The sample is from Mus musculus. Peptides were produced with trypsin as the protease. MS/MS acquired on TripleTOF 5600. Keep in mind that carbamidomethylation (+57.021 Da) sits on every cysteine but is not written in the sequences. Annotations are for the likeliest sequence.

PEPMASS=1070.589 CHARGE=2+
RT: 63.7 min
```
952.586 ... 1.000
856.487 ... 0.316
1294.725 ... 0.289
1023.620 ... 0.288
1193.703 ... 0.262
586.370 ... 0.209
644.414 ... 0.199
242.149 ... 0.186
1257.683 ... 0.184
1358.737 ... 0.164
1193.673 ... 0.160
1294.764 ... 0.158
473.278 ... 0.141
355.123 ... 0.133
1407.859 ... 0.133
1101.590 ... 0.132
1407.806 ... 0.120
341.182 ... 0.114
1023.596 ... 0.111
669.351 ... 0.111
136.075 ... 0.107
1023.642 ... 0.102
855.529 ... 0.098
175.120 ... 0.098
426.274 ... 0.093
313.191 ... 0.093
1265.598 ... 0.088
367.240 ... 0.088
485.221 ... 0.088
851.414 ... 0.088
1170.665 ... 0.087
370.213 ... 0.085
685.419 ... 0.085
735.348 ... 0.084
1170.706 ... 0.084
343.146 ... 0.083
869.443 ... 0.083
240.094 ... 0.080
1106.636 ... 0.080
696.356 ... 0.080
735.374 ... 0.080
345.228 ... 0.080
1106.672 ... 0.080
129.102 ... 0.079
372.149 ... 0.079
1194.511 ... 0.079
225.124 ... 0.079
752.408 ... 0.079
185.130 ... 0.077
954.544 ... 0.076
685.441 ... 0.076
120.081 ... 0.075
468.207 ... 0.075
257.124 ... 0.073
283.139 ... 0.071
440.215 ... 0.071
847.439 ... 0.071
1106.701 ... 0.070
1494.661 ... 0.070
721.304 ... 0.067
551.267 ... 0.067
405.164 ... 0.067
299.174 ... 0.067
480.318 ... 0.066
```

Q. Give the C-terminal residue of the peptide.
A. That is arginine (R).

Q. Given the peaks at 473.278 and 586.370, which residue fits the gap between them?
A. The observed gap, 113.092, agrees with the residue mass of leucine or isoleucine (L/I), 113.084.

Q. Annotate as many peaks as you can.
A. 952.586 y(9), 1023.620 y(10), 1193.703 y(12)-64, 586.370 y(5), 1257.683 y(12), 1358.737 y(13), 473.278 y(4), 669.351 b(6), 855.529 y(8), 175.120 y(1), 426.274 b(4), 1170.665 y(11), 345.228 y(3), 372.149 QQD internal, 185.130 b(2), 685.441 y(6), 480.318 PGLVI internal

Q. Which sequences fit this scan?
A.
1. LALQQDLTSM(+15.99)APGLVIQAVR, firm, 99%

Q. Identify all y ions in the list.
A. y1, y3, y4, y5, y6, y8, y9, y10, y11, y12 and y13.

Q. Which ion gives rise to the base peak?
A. m/z 952.586 corresponds to y(9), i.e. the last 9 residues (PGLVIQAVR), charge 1+.

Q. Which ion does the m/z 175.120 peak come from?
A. The signal at m/z 175.120 corresponds to y(1), namely the last residue (R), charge 1+.

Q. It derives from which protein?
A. Erlin-2 (Erlin2, Q8BFZ9), residues 150 to 169.